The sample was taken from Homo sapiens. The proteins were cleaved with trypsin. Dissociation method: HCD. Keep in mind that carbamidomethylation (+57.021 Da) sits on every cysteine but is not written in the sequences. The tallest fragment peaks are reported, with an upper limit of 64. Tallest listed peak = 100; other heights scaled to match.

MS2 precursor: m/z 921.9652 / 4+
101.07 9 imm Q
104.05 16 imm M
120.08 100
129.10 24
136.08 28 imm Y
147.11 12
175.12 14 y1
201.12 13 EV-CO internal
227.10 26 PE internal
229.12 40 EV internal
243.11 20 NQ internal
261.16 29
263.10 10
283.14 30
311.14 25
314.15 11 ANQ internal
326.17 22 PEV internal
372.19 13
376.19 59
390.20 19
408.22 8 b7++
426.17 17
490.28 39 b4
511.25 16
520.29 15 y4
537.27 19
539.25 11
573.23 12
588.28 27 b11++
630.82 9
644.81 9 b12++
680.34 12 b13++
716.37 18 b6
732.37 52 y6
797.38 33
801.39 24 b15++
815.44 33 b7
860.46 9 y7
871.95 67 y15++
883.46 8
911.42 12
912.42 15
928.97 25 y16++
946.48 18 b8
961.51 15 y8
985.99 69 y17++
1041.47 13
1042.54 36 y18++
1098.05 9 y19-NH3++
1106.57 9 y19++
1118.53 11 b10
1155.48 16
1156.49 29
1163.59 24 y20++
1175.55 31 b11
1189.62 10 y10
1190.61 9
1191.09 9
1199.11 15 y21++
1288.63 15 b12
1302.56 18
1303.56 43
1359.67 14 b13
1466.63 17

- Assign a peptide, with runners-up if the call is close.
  {"GRYLPEVMGDGLANQINNPEVEVDITKPDMTIR": 0.99}